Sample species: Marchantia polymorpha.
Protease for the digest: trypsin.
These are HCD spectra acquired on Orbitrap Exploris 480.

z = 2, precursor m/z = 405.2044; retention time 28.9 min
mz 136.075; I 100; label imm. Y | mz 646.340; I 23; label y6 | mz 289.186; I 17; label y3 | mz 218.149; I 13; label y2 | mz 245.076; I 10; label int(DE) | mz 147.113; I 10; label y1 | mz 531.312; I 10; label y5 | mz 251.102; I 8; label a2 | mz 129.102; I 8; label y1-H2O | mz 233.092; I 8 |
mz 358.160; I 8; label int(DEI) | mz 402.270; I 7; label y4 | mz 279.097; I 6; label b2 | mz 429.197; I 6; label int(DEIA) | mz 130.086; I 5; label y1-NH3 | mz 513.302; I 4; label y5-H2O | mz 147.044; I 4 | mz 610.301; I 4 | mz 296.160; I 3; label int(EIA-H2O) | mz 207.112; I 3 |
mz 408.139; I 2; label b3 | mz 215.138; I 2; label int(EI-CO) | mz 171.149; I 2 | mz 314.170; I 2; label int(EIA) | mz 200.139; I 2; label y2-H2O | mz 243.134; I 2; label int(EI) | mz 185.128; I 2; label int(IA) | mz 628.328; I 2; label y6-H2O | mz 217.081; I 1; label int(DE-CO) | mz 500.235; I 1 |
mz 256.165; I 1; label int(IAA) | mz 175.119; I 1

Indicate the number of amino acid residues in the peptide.
The peptide is 7 residues long.

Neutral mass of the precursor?
The m/z less the proton mass (1.00728), all multiplied by 2, is 808.394 Da.

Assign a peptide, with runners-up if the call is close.
YDEIAAK, 99%